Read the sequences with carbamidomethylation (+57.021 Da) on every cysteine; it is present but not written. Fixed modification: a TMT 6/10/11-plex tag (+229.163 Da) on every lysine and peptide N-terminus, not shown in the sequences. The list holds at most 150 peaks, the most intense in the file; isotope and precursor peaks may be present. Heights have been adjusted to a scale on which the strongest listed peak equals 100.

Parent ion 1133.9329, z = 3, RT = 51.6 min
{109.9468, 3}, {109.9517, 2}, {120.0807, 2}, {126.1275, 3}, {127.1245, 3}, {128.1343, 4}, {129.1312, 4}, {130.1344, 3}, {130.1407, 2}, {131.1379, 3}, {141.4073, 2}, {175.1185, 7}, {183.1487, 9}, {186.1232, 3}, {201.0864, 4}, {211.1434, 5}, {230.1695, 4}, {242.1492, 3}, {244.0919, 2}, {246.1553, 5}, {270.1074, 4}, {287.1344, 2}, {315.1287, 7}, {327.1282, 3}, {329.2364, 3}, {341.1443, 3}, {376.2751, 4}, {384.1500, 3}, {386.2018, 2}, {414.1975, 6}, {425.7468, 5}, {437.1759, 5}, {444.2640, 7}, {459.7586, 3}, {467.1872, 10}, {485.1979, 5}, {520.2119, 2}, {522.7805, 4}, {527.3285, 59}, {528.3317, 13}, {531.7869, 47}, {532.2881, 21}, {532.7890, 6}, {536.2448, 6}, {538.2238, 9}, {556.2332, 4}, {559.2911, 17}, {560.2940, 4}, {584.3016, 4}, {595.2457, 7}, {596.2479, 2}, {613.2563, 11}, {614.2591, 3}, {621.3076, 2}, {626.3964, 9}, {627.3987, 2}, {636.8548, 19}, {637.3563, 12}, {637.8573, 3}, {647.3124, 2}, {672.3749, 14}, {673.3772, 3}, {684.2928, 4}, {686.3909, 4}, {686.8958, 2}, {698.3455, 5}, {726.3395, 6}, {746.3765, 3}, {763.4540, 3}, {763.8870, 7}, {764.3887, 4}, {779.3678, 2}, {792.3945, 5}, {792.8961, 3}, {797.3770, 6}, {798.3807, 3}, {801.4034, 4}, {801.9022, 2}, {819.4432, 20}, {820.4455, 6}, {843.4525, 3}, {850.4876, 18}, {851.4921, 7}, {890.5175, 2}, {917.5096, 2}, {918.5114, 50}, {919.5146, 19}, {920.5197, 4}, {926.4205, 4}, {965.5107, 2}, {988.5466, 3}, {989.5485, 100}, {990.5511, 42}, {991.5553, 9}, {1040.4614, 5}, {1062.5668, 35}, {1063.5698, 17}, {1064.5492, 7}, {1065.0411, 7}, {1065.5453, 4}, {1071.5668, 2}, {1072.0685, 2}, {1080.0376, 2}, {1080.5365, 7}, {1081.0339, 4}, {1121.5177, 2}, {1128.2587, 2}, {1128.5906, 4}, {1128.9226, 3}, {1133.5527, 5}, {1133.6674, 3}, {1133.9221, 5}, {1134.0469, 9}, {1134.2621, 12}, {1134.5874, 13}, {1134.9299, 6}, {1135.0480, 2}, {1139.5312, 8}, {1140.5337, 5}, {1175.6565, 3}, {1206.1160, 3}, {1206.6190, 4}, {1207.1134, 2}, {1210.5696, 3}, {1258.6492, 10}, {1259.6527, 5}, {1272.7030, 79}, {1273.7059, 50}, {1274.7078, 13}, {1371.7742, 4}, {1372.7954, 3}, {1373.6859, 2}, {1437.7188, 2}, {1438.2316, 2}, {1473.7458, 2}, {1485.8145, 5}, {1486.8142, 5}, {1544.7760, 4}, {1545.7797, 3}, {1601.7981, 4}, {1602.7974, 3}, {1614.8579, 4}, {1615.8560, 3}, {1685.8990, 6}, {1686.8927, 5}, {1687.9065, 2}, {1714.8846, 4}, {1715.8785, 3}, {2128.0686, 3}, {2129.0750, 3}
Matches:
  VDDIFVAPGN[Deamidated]GGTAGIAENVPIPDSHVPALAR: good, 95%
Mods: deamidation on N10 | Elemental formula: C148[13C]4H240N39[15N]O48 | Monoisotopic mass: 3398.7673 Da | Matched intensity: 82% | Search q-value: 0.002 | Source protein: Phosphoribosylamine--glycine ligase (purD, A0ABX6NHR4) | Position in protein: 25-56 | Measured neutral mass: 3398.777 Da
Explained peaks: immonium F at 120.08; reporter at 126.13; reporter at 127.12; reporter at 128.13; reporter at 129.13; reporter at 130.13; reporter at 130.14; reporter at 131.14; y1 at 175.12; int(PI-CO) at 183.15; int(AE) at 201.09; int(PI) at 211.14; whole tag at 230.17; int(AGI) at 242.15; int(EN) at 244.09; y2 at 246.16; int(PGN[Deamidated]) at 270.11; int(GGTA) at 287.13; int(AEN) at 315.13; int(PGN[Deamidated]G) at 327.13; b1 at 329.24; int(APGN[Deamidated]) at 341.14; int(PGN[Deamidated]GG) at 384.15; int(AENV) at 414.20; y8^2 at 425.75; int(PDSH) at 437.18; b2 at 444.26; int(PGN[Deamidated]GGT) at 485.20; y10-H2O^2 at 522.78; y5 at 527.33; y5 isotope at 528.33; y10^2 at 531.79; y10^2 isotope at 532.29; y10^2 2nd isotope at 532.79; int(PDSHV) at 536.24; b3 at 559.29; b3 isotope at 560.29; y6 at 626.40; y6 isotope at 627.40; y12^2 at 636.85; y12^2 isotope at 637.36; y12^2 2nd isotope at 637.86; int(PIPDSH) at 647.31; b4 at 672.37; b4 isotope at 673.38; y13^2 at 686.39; y13^2 isotope at 686.90; y7 at 763.45; b5 at 819.44; b5 isotope at 820.45; y16^2 at 843.45; y8 at 850.49; y8 isotope at 851.49; a6 at 890.52; b6 at 918.51; b6 isotope at 919.51; b6 2nd isotope at 920.52; y9 at 965.51; b7 at 989.55; b7 isotope at 990.55; b7 2nd isotope at 991.56; y10 at 1062.57; y10 isotope at 1063.57; y22^2 at 1071.57; y22^2 isotope at 1072.07; parent-NH3^3 at 1128.26; parent-NH3^3 isotope at 1128.59; parent-NH3^3 2nd isotope at 1128.92; parent^3 at 1133.92; parent^3 isotope at 1134.26; parent^3 2nd isotope at 1134.59; parent^3 3rd isotope at 1134.93; y11 at 1175.66; y25^2 at 1206.12; y25^2 isotope at 1206.62; y25^2 2nd isotope at 1207.11; b10 at 1258.65; b10 isotope at 1259.65; y12 at 1272.70; y12 isotope at 1273.71; y12 2nd isotope at 1274.71; y13 at 1371.77; b13 at 1473.75; y14 at 1485.81; y14 isotope at 1486.81; b14 at 1544.78; b14 isotope at 1545.78; b15 at 1601.80; b15 isotope at 1602.80; y15 at 1614.86; y15 isotope at 1615.86; y16 at 1685.90; a16 at 1686.89; a16 isotope at 1687.91; b16 at 1714.88; b16 isotope at 1715.88; b20 at 2128.07; b20 isotope at 2129.08

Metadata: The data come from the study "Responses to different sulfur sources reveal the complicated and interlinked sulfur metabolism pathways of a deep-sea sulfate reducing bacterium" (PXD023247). Sample: Oceanidesulfovibrio marinus. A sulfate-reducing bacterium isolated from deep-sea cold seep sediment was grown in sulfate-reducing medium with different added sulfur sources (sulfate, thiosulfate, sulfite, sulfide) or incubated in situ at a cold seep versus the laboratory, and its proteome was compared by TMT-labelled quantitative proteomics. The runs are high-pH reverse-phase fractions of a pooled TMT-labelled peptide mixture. Sample details: run type: fraction series; strain: CS1; material: cells. The sample was digested using trypsin. These are HCD spectra acquired on Q Exactive Plus.